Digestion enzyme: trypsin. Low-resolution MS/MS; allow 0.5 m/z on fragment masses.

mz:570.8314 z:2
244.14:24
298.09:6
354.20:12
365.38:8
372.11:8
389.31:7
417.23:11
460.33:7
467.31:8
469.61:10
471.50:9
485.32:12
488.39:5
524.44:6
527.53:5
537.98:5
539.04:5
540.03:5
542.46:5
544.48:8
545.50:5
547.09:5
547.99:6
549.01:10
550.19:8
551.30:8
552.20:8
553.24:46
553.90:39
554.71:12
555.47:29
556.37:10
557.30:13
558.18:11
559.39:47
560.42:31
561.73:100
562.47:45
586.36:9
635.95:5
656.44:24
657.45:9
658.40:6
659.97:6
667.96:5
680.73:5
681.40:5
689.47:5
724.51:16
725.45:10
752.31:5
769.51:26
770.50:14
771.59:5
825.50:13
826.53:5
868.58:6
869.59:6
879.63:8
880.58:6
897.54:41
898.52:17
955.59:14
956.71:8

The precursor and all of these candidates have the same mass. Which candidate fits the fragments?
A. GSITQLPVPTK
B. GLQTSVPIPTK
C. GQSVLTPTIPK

C. For the b and y ions, the match counts are 1 for A, 4 for B and 11 for C.

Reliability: strong
Annotation: 244.14 y2 | 354.20 b4-H2O | 372.11 b4 | 467.31 b5-H2O | 485.32 b5 | 542.46 y10 2+ | 555.47 y5 | 556.37 y5 13C | 561.73 p-H2O 2+ | 586.36 b6 | 656.44 y6 | 657.45 y6 13C | 769.51 y7 | 770.50 y7 13C | 868.58 y8 | 897.54 b9 | 898.52 b9 13C | 955.59 y9 | 956.71 y9 13C